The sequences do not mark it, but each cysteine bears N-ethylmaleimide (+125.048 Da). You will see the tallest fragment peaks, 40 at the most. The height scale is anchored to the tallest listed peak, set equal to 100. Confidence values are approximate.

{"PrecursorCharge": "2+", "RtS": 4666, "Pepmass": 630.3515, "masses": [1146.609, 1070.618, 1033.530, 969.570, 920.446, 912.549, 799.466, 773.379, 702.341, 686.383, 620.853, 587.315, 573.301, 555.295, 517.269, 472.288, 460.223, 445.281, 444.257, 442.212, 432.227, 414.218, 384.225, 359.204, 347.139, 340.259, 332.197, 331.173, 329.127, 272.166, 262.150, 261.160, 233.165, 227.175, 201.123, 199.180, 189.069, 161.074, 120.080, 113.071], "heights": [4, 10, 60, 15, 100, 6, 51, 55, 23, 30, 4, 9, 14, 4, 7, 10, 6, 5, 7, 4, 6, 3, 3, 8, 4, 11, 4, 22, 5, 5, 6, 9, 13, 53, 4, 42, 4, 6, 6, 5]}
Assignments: 359.204 (y_3), 472.288 (y_4), 587.315 (y_5), 702.341 (y_6), 773.379 (y_7), 920.446 (y_8), 1033.530 (y_9), 517.269 (y_9^2+), 1146.609 (y_10), 227.175 (b_2), 340.259 (b_3), 199.180 (a_2), 201.123 (int. IS), 233.165 (int. IF-CO), 261.160 (int. IF), 332.197 (int. IFA), 445.281 (int. LIFA), 120.080 (F immonium)
Putative IDs:
  LLIFADDISPR: 99%
Mods: none; Molecular formula: C58H94N14O17; Theoretical neutral mass: 1258.6921 Da; Intensity explained: 66%; Bonds covered: 8 of 10; Precursor neutral mass: 1258.688 Da; Order not shown by the fragments: S9-R11

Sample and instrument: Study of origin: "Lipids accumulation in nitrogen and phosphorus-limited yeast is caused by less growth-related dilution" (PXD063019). Species listed for the study: Yarrowia lipolytica and Rhodotorula toruloides. Sample details: strain: IFO0880; material: cells; method: label-free data-dependent acquisition, Orbitrap Fusion Lumos. Peptides were generated by digestion with trypsin. Fragmentation mode: HCD.